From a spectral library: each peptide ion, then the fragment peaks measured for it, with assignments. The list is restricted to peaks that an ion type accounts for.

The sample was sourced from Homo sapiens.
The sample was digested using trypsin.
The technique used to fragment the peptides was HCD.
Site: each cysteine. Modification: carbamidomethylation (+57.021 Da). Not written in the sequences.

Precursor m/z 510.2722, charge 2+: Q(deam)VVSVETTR
moz=791.427; ab=717; ann=y7
moz=773.414; ab=11; ann=y7-H2O
moz=692.358; ab=1000; ann=y6
moz=674.346; ab=36; ann=y6-H2O
moz=605.326; ab=351; ann=y5
moz=506.257; ab=669; ann=y4
moz=496.277; ab=44; ann=b5-H2O
moz=488.249; ab=16; ann=y4-H2O
moz=415.218; ab=26; ann=b4
moz=397.209; ab=162; ann=b4-H2O
moz=396.217; ab=183; ann=y7 2+
moz=387.212; ab=22; ann=y7-H2O 2+
moz=377.214; ab=150; ann=y3
moz=346.683; ab=61; ann=y6 2+
moz=328.187; ab=71; ann=b3
moz=316.151; ab=11; ann=internal-SVE
moz=310.176; ab=167; ann=b3-H2O
moz=303.166; ab=25; ann=y5 2+
moz=276.167; ab=27; ann=y2
moz=229.118; ab=426; ann=b2
moz=211.108; ab=96; ann=b2-H2O
moz=201.124; ab=420; ann=a2
moz=187.108; ab=106; ann=internal-VS
moz=175.119; ab=40; ann=y1
moz=159.113; ab=64; ann=internal-VS-CO
Probability correct: 99%